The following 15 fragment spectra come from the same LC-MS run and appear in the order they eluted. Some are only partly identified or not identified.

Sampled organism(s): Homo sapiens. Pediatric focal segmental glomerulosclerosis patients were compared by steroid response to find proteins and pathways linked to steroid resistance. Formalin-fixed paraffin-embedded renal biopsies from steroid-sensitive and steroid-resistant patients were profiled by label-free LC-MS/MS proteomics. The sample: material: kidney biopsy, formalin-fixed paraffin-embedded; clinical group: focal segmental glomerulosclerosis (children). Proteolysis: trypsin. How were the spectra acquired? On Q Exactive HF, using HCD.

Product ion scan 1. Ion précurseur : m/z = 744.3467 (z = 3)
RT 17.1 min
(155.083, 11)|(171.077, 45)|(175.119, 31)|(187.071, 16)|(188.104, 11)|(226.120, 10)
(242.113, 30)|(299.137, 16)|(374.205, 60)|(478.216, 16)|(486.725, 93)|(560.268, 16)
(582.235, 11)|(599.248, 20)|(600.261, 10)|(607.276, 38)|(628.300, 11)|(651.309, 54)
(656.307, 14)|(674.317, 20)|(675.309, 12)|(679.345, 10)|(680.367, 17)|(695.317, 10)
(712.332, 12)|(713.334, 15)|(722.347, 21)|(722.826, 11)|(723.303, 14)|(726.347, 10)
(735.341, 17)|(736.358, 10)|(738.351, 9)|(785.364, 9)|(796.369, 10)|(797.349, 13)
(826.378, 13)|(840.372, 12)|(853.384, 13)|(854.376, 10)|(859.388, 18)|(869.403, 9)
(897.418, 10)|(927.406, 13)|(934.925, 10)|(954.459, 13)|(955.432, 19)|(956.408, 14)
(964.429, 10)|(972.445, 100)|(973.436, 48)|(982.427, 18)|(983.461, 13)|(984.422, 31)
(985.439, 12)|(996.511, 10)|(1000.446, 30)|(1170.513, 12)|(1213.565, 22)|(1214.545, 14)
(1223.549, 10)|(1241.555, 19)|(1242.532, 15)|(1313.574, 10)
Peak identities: nothing assigned
Top candidate: none found
Measured neutral mass: 2230.018 Da

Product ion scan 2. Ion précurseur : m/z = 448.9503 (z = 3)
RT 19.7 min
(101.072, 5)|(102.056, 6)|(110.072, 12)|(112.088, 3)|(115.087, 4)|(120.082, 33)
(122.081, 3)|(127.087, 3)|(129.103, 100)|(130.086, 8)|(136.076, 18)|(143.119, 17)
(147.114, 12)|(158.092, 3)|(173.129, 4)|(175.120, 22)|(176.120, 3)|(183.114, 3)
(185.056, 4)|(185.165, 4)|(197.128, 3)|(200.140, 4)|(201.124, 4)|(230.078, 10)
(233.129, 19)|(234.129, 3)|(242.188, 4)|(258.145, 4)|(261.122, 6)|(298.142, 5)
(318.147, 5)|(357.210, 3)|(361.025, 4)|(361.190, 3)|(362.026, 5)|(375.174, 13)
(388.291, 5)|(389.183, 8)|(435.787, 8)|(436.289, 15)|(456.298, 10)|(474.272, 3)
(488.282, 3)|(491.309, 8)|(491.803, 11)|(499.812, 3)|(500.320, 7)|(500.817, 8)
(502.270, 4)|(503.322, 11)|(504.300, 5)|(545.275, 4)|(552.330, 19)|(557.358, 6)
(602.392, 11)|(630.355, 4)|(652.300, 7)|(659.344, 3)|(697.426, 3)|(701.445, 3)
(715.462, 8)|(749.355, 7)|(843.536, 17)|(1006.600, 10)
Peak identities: 147.114 y1, 388.291 y3, 503.322 y4, 602.392 y5, 843.536 y8, 1006.600 y9, 552.330 y10++, 242.188 b2, 129.103 y1-H2O, 130.086 y1-NH3, 318.147 PYG internal, 389.183 PYGA internal, 502.270 PYGAL internal, 136.076 imm. Y
Top candidate: LKPYGALVDK[Methyl]VK, 0.85 / none of these, 0.15
Calculated monoisotopic mass: 1343.8177 Da
Organism: Homo sapiens
Measured neutral mass: 1343.829 Da
Residues the ladder does not order: L1-K2, G5-L7, K10-V11

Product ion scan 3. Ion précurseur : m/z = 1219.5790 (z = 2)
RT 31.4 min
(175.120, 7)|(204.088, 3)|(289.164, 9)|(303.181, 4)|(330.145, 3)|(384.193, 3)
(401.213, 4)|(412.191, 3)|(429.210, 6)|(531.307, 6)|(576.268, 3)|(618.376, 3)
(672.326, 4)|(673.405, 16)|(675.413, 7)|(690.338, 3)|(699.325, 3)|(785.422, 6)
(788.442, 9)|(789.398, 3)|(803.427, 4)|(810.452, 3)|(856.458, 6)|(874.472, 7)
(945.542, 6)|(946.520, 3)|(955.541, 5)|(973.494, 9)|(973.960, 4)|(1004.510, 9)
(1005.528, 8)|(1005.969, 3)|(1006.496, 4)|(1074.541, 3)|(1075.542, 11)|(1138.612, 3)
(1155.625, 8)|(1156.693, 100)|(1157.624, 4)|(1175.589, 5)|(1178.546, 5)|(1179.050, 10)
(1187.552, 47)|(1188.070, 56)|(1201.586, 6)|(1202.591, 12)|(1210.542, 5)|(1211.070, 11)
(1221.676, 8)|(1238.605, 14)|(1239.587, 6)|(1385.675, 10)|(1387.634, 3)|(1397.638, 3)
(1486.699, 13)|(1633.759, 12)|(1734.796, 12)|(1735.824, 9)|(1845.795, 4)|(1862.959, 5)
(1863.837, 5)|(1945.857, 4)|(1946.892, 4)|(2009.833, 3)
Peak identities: 175.120 y1, 289.164 y2, 673.405 y5, 1004.510 y8, 1075.542 y9, 1238.605 y10, 1385.675 y11, 1486.699 y12, 330.145 b4, 429.210 b5, 401.213 a5, 1211.070 precursor-NH3++, 412.191 TFY internal
Top candidate: AGSNVM[Oxidation]QTFTFYASEDK[Methyl]LENR, 0.65 / AGSNVM[Oxidation]QTFTFYASEDKLE[Methyl]NR, 0.20 / none of these, 0.15
Too few site-determining ions to place the modification firmly.
Organism: Homo sapiens
Measured neutral mass: 2437.143 Da

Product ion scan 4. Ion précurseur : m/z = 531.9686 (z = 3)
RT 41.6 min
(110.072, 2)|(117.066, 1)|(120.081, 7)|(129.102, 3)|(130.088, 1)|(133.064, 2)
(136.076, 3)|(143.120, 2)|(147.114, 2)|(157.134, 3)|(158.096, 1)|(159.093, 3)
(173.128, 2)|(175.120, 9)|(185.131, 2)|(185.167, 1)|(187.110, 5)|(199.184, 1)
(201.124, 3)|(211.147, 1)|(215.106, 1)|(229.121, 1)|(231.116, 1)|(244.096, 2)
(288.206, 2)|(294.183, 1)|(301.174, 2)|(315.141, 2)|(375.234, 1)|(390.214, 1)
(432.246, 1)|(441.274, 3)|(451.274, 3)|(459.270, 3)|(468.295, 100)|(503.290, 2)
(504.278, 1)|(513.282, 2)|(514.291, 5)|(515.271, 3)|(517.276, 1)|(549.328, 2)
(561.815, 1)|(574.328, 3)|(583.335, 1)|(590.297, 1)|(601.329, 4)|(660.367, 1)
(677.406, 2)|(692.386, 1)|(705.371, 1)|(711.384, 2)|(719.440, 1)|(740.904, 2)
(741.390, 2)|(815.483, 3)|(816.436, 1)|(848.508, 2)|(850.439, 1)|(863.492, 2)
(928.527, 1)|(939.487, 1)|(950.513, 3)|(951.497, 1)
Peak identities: 175.120 y1, 288.206 y2, 375.234 y3, 504.278 y4, 601.329 y5, 301.174 y5++, 561.815 y9++, 705.371 y11++, 740.904 y12++, 185.131 b2, 390.214 b6++, 158.096 y1-NH3, 157.134 a2, 110.072 imm. H, 159.093 imm. W
Top candidate: IAWTH[Carbamidomethyl]ITIPESLR, 0.70 / none of these, 0.30
Measured neutral mass: 1592.884 Da

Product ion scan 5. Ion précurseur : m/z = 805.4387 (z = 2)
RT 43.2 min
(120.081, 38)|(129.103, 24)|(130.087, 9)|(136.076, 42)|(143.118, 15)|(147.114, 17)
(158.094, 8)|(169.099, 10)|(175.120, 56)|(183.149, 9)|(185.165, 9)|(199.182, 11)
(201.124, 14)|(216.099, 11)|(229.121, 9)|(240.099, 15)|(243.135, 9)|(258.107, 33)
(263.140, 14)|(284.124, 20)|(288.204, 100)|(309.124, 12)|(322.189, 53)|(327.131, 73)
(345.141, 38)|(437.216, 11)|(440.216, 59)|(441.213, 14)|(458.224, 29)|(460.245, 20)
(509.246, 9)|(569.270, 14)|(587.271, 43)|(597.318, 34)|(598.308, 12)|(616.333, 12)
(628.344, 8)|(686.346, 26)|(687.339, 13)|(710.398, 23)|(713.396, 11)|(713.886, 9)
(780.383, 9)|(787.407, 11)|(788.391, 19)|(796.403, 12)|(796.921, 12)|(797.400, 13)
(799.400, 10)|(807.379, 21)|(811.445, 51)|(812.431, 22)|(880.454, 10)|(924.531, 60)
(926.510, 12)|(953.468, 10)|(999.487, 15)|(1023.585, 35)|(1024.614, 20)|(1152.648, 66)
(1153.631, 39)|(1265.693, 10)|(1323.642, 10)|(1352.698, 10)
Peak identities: 175.120 y1, 288.204 y2, 460.245 y4, 597.318 y5, 710.398 y6, 811.445 y7, 924.531 y8, 1023.585 y9, 1152.648 y10, 258.107 b2, 345.141 b3, 458.224 b4, 587.271 b5, 686.346 b6, 158.094 y1-NH3, 240.099 b2-H2O, 327.131 b3-H2O, 440.216 b4-H2O, 796.921 precursor-NH3++, 201.124 SI internal, 216.099 QS internal, 229.121 EV internal, 243.135 IE internal
Top candidate: [Formyl]-TQSIEVLTLHGDIR, 0.90
Calculated monoisotopic mass: 1608.8471 Da
Organism: Homo sapiens
Measured neutral mass: 1608.863 Da
Residues the ladder does not order: T1-Q2, G11-D12

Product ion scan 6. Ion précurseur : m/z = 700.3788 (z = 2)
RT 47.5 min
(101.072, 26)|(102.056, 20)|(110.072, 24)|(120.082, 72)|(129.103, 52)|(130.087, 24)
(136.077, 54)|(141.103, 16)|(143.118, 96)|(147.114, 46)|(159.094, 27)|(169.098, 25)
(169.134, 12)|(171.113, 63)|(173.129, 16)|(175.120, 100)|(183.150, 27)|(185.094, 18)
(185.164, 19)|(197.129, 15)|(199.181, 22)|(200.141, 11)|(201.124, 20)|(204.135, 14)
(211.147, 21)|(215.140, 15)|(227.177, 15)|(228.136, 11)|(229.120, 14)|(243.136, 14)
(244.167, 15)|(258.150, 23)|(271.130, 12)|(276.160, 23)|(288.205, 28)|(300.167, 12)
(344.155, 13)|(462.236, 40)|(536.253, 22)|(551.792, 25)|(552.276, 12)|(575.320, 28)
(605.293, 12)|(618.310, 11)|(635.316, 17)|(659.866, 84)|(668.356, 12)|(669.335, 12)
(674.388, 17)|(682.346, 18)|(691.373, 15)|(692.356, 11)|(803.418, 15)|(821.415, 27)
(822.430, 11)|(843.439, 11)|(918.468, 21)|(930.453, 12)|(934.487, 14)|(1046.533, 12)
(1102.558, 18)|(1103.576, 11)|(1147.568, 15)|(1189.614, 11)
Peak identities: 147.114 y1, 204.135 y2, 635.316 y5, 821.415 y6, 934.487 y7, 1102.558 y9, 551.792 y9++, 1189.614 y10, 211.147 b2, 129.103 y1-H2O, 130.087 y1-NH3, 300.167 y3-H2O, 183.150 a2, 691.373 precursor-H2O++, 159.094 imm. W
Top candidate: LPSPALWW[Dioxidation]VNGK, 0.85 / none of these, 0.15
Calculated monoisotopic mass: 1398.7296 Da
Measured neutral mass: 1398.743 Da
Residues the ladder does not order: L1-P2, P4-A5, W8-N10

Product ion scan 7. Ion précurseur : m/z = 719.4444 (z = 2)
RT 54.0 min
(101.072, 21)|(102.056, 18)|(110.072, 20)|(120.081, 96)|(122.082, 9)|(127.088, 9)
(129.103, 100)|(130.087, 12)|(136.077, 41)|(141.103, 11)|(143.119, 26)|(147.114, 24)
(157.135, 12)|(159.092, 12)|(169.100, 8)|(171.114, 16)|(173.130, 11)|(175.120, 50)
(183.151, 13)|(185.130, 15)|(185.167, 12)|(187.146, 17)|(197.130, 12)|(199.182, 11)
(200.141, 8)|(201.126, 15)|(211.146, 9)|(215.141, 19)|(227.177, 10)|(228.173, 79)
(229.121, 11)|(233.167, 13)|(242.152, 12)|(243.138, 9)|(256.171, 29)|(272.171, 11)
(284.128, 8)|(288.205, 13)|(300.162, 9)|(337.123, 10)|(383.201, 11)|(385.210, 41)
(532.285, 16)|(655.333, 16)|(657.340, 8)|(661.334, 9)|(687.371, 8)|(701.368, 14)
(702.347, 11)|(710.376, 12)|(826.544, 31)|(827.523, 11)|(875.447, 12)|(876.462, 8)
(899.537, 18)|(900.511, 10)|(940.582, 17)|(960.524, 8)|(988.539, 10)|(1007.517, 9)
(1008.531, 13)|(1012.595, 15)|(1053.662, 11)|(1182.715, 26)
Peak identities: 147.114 y1, 826.544 y8, 940.582 y9, 1053.662 y10, 1182.715 y11, 385.210 b3, 130.087 y1-NH3, 129.103 a1, 228.173 a2, 102.056 imm. E
Top candidate: [Carbamidomethyl]-VVEINPGLLVTVK, 0.40 / none of these, 0.60
Measured neutral mass: 1436.874 Da

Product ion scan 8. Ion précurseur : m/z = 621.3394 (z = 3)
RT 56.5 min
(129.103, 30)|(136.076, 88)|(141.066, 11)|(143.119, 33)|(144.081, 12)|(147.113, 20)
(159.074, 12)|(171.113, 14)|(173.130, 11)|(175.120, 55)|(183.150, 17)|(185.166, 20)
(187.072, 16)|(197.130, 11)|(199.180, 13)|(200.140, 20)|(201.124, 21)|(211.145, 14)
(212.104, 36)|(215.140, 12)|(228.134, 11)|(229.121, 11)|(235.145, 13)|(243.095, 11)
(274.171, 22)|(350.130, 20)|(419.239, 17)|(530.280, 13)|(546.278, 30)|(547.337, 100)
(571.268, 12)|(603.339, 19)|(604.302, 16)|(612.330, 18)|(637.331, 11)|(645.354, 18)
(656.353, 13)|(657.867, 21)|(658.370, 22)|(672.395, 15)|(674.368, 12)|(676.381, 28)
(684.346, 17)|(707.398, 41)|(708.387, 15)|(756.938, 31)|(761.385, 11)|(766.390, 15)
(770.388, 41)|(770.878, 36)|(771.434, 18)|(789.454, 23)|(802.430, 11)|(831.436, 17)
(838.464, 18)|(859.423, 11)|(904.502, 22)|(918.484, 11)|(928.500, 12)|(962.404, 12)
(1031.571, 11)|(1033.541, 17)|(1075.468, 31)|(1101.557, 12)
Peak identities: 175.120 y1, 546.278 y4, 645.354 y5, 1101.557 y9, 657.867 y11++, 707.398 y12++, 756.938 y13++, 838.464 y14++, 187.072 b2, 350.130 b3, 159.074 a2, 136.076 imm. Y, 658.370 y11++ iso1
Top candidate: GEYVVAK[Methyl]LDDLVNWAR, 0.80 / none of these, 0.20
Measured neutral mass: 1860.996 Da

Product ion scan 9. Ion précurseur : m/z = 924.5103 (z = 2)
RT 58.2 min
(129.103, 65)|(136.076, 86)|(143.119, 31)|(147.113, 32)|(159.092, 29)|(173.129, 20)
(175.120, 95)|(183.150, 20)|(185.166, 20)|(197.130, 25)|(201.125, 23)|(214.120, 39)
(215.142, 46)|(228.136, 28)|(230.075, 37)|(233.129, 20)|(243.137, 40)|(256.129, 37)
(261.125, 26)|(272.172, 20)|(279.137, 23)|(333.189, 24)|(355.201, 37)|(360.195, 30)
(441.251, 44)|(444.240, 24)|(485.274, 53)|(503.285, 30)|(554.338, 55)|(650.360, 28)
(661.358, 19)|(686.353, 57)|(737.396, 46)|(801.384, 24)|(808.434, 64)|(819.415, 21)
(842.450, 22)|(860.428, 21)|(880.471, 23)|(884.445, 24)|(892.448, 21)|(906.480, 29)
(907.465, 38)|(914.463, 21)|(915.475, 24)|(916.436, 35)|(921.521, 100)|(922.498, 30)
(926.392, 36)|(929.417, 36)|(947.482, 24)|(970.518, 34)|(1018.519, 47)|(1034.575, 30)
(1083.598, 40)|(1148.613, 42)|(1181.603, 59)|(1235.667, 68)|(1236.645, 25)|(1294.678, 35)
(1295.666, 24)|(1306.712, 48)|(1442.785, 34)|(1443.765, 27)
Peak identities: 175.120 y1, 819.415 y7, 947.482 y8, 1018.519 y9, 1181.603 y10, 1294.678 y11, 214.120 b2, 441.251 b4, 554.338 b5, 129.103 a1, 915.475 precursor-H2O++, 136.076 imm. Y
Top candidate: [Carbamidomethyl]-VGLNLLYAQTVSDIER, 0.40 / none of these, 0.60
Measured neutral mass: 1847.006 Da

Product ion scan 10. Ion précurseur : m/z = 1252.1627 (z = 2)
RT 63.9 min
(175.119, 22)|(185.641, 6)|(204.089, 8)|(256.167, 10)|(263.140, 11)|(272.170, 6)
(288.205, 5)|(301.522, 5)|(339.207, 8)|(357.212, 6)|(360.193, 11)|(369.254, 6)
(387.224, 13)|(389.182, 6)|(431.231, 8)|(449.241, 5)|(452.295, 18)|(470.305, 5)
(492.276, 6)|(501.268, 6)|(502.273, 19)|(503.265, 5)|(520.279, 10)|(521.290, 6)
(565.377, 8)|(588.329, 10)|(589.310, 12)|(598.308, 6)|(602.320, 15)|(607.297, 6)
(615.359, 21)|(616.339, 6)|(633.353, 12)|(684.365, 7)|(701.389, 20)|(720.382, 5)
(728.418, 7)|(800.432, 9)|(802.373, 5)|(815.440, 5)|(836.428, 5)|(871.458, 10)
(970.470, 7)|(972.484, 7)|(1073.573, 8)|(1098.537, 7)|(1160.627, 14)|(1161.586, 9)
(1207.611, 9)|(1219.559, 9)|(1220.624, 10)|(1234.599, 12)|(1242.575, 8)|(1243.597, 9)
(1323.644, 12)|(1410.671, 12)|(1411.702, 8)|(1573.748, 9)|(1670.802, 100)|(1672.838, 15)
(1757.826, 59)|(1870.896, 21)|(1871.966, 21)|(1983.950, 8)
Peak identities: 387.224 y3, 501.268 y4, 602.320 y5, 701.389 y6, 1073.573 y10, 1160.627 y11, 1573.748 y14, 1670.802 y15, 1757.826 y16, 449.241 b4, 520.279 b5, 633.353 b6, 684.365 y6-NH3, 360.193 b3-H2O, 431.231 b4-H2O, 502.273 b5-H2O, 615.359 b6-H2O, 256.167 IAA internal, 357.212 TIAA internal
Top candidate: YTIAALLSPYSYSTTAVVTNPK[Methyl]E, 0.65 / YTIAALLSPYSYSTTAVVTNPKE[Methyl], 0.20
Too few site-determining ions to place the modification firmly.
Organism: Homo sapiens
Measured neutral mass: 2502.311 Da

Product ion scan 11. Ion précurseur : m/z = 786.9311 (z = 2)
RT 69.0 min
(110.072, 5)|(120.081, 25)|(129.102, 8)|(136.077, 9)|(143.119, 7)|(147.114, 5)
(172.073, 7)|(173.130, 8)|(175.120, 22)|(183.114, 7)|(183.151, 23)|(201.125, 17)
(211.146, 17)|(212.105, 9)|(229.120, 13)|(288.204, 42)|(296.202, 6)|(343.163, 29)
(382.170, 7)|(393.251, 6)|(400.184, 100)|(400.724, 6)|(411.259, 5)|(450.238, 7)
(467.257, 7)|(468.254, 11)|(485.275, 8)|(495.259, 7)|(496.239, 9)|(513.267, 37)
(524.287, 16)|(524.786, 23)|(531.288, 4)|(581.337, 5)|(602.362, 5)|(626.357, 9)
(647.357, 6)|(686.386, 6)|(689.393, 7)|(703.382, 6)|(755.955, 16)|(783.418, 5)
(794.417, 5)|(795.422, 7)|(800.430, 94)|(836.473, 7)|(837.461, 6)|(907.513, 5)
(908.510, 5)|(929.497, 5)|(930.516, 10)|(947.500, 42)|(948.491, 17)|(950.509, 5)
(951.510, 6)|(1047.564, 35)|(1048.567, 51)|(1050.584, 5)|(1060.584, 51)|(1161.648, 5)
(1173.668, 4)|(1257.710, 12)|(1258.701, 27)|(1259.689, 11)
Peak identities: 175.120 y1, 288.204 y2, 703.382 y7, 800.430 y8, 947.500 y9, 1060.584 y10, 1173.668 y11, 229.120 b2, 343.163 b3, 400.184 b4, 513.267 b5, 626.357 b6, 485.275 y4-NH3, 929.497 y9-H2O, 382.170 b4-H2O, 495.259 b5-H2O, 496.239 b5-NH3, 201.125 a2, 172.073 NG internal, 212.105 PGG internal, 120.081 imm. F
Top candidate: [Formyl]-SINGILFPGGSVDLR, 0.70 / S[Formyl]INGILFPGGSVDLR, 0.05 / none of these, 0.25
Too few site-determining ions to place the modification firmly.
Measured neutral mass: 1571.848 Da

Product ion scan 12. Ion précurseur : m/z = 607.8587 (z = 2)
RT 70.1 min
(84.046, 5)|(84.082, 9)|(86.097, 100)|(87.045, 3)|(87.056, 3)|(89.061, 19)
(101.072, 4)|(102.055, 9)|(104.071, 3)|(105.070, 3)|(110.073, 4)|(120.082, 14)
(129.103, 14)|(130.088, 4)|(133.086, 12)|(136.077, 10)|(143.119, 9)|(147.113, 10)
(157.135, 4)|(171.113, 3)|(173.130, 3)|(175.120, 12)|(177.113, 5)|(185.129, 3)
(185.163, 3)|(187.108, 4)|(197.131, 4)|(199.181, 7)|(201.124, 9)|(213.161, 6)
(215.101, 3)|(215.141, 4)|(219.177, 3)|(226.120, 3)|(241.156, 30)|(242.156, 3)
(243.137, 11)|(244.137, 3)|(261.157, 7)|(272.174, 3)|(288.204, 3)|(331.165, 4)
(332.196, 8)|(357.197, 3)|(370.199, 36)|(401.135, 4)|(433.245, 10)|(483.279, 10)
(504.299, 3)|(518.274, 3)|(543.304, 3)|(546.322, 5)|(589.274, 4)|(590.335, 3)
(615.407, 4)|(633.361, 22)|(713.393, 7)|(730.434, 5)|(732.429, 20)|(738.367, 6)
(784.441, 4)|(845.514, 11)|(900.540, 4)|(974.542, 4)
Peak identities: 147.113 y1, 261.157 y2, 332.196 y3, 433.245 y4, 546.322 y5, 633.361 y6, 732.429 y7, 845.514 y8, 974.542 y9, 241.156 b2, 370.199 b3, 483.279 b4, 129.103 y1-H2O, 130.088 y1-NH3, 213.161 a2, 173.130 SI-CO internal, 187.108 VS internal, 197.131 IT-H2O internal, 201.124 SI internal, 215.141 IT internal, 243.137 LE internal, 84.046 imm. E-H2O, 84.082 imm. K-NH3, 86.097 imm. L/I, 87.056 imm. N, 102.055 imm. E
Top candidate: [Formyl]-VLELVSITANK, 0.90
Calculated monoisotopic mass: 1213.6918 Da
Organism: Homo sapiens
Measured neutral mass: 1213.703 Da
Residues the ladder does not order: V1-L2

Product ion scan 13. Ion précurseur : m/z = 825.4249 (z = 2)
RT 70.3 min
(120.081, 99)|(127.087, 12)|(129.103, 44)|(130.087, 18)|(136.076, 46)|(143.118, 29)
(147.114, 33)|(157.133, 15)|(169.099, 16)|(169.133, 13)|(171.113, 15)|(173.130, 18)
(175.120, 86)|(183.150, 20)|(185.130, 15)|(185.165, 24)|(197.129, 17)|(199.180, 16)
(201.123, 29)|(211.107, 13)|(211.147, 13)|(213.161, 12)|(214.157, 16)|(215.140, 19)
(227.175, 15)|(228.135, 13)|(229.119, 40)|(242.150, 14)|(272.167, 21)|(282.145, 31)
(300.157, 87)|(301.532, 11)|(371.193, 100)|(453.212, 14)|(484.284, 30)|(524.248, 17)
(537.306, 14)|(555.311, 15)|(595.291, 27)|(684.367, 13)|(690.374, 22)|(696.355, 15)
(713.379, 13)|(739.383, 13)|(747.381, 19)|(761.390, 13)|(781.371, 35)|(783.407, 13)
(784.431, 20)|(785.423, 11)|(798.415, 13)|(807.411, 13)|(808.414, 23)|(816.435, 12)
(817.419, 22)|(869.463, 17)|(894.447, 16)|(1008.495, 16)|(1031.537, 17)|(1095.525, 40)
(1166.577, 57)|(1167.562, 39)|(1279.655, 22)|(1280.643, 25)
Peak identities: 175.120 y1, 453.212 y3, 524.248 y4, 595.291 y5, 781.371 y6, 894.447 y7, 1008.495 y8, 1095.525 y9, 1166.577 y10, 1279.655 y11, 229.119 b2, 300.157 b3, 371.193 b4, 484.284 b5, 555.311 b6, 869.463 b9, 211.107 b2-H2O, 282.145 b3-H2O, 537.306 b6-H2O, 201.123 a2, 157.133 AI-CO internal, 185.130 AI internal, 228.135 NI internal, 136.076 imm. Y
Top candidate: [Formyl]-VTAAIASNIWAAYDR, 0.85 / none of these, 0.15
Calculated monoisotopic mass: 1648.8209 Da
Organism: Homo sapiens
Measured neutral mass: 1648.835 Da
Residues the ladder does not order: V1-T2, Y13-D14

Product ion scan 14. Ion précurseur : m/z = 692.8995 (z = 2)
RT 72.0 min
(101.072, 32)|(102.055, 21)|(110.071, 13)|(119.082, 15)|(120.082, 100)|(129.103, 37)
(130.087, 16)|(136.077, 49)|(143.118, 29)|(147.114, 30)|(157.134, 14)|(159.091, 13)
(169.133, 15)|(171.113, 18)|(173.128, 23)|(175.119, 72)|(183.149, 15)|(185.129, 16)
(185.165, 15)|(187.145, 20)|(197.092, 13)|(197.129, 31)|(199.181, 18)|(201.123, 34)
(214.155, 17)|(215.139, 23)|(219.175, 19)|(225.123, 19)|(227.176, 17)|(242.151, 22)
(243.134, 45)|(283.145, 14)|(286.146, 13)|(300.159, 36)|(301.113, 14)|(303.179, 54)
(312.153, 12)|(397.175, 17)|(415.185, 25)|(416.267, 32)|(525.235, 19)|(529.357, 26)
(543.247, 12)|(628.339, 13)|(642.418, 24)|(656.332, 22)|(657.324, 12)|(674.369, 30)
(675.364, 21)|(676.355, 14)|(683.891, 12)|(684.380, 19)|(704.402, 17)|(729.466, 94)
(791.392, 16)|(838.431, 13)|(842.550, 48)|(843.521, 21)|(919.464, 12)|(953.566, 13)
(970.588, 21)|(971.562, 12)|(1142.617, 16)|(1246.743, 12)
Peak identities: 175.119 y1, 303.179 y3, 416.267 y4, 529.357 y5, 642.418 y6, 729.466 y7, 842.550 y8, 970.588 y9, 243.134 b2, 300.159 b3, 415.185 b4, 543.247 b5, 656.332 b6, 286.146 y3-NH3, 953.566 y9-NH3, 225.123 b2-H2O, 397.175 b4-H2O, 525.235 b5-H2O, 838.431 b8-H2O, 102.055 a1, 215.139 a2, 683.891 precursor-H2O++, 684.380 precursor-NH3++, 143.118 LG-CO internal, 171.113 LG internal, 173.128 LS-CO internal, 199.181 LL-CO internal, 201.123 LS internal, 214.155 QL-CO internal, 227.176 LL internal, 242.151 QL internal, 301.113 GDQ internal, 101.072 imm. Q
Top candidate: [Formyl]-TLGDQLSLLLGAR, 0.80 / none of these, 0.20
Measured neutral mass: 1383.784 Da

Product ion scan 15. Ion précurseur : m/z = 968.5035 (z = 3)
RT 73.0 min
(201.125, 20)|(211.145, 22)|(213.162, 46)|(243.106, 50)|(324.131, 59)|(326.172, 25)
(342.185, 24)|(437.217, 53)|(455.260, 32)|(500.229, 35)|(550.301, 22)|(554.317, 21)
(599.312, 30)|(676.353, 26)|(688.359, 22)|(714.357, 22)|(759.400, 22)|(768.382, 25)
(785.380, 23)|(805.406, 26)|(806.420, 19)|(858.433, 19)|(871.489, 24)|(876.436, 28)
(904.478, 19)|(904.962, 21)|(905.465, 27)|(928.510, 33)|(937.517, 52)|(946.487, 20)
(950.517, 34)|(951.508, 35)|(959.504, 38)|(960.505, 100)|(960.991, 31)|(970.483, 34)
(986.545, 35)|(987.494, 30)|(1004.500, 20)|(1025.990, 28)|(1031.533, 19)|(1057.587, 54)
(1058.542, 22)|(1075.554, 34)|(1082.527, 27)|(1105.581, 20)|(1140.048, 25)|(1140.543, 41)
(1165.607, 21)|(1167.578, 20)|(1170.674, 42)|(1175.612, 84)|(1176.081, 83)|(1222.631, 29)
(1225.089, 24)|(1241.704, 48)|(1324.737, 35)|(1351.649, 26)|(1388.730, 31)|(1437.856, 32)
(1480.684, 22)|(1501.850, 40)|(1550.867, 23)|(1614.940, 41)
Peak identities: 676.353 y6, 805.406 y7, 876.436 y8, 1004.500 y9, 1075.554 y10, 1351.649 y12, 1480.684 y13, 1025.990 y18++, 1082.527 y19++, 1140.048 y20++, 1225.089 y22++, 213.162 b2, 455.260 b4, 858.433 y8-H2O, 1140.543 y20++ iso1
Top candidate: VLNQVADLLEQSLEEFAQAESK[Methyl]DQGK, 0.25 / VLNQVADLLEQSLEEFAQAESKD[Methyl]QGK, 0.05 / none of these, 0.70
Too few site-determining ions to place the modification firmly.
Measured neutral mass: 2902.489 Da